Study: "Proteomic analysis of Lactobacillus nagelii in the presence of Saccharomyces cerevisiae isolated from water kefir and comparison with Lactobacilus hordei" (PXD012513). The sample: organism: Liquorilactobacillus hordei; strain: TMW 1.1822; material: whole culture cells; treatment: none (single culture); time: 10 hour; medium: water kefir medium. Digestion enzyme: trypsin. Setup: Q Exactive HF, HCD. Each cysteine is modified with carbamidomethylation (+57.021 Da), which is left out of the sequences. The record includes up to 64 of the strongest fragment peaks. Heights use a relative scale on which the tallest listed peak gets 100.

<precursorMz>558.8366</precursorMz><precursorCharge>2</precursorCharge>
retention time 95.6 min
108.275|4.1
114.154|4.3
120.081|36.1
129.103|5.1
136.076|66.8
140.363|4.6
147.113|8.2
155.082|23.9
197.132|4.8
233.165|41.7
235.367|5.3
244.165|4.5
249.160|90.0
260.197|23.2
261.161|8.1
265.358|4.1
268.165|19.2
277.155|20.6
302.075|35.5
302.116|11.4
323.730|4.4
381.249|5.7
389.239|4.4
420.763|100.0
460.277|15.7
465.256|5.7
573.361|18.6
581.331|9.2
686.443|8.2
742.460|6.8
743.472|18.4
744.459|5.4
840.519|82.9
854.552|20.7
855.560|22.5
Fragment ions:
y1 147.113
y2 260.197
y3 389.239
y4 460.277
y5 573.361
y6 686.443
y7 743.472
y8 840.519
y8++ 420.763
b2 277.155
y1-H2O 129.103
a2 249.160
internal PG 155.082
internal LPG 268.165
internal LPGI 381.249
internal PGIIAE 581.331
Imm-Y 136.076
Ranked matches: {"YLPGIIAELK": "99%"}
Modifications: none
Elemental formula: C54H89N11O14
Monoisotopic mass: 1115.6590 Da
Backbone bonds with an ion: 8 of 9
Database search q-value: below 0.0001